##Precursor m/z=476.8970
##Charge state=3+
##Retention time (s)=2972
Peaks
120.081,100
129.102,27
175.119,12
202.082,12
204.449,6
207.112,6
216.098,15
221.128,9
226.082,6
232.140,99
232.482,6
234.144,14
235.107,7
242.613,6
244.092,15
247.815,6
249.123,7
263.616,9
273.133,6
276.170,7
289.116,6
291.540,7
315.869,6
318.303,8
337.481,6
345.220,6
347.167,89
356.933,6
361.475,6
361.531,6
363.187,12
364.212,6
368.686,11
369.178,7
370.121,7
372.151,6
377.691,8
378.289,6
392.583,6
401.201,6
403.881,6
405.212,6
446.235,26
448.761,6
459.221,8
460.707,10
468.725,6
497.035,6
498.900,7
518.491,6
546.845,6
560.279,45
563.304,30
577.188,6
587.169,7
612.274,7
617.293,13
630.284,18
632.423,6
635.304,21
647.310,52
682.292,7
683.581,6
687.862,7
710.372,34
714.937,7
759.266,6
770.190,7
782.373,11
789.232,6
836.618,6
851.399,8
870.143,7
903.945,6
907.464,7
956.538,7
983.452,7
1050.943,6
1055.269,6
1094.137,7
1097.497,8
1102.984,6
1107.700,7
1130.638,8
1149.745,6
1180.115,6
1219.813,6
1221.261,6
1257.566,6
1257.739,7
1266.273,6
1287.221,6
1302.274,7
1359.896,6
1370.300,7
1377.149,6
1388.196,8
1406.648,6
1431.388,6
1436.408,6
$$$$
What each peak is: 175.119 (y(1)+ +R), 232.140 (y(2)+ +G), 347.167 (y(3)+ +D), 446.235 (y(4)+ +V), 560.279 (y(5)+ +N), 647.310 (y(6)+ +S), 276.170 (b(2)+ +FK), 405.212 (b(3)+ +E), 635.304 (b(5)+ +ET), 782.373 (b(6)+ +F), 983.452 (b(8)+ +SN), 630.284 (y(6)-NH3+), 617.293 (b(5)-H2O+), 851.399 (b(7)-H2O+), 202.082 (internal SN), 207.112 (internal FS-CO), 221.128 (internal TF-CO), 235.107 (internal FS), 249.123 (internal TF), 120.081 (imm. F)
Sequence: FKEETFSNVDGR - almost certain
PTMs: none | Molecular formula: C62H93N17O22 | Precursor error: +0.7 ppm | Share of listed intensity explained: 47% | Bonds covered: 9 of 11 | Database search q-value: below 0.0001 | Protein: Uncharacterized protein (CHLRE_01g004450v5, A0A2K3E4Y0)

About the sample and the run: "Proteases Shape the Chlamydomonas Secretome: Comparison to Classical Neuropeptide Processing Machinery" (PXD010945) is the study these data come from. Organism of origin: Chlamydomonas reinhardtii. Sample details: material: soluble secretome of mating gametes; extract: SDS-PAGE gel slice, tryptic digest. The enzyme used for digestion was trypsin. Note that the instrument was Orbitrap Fusion.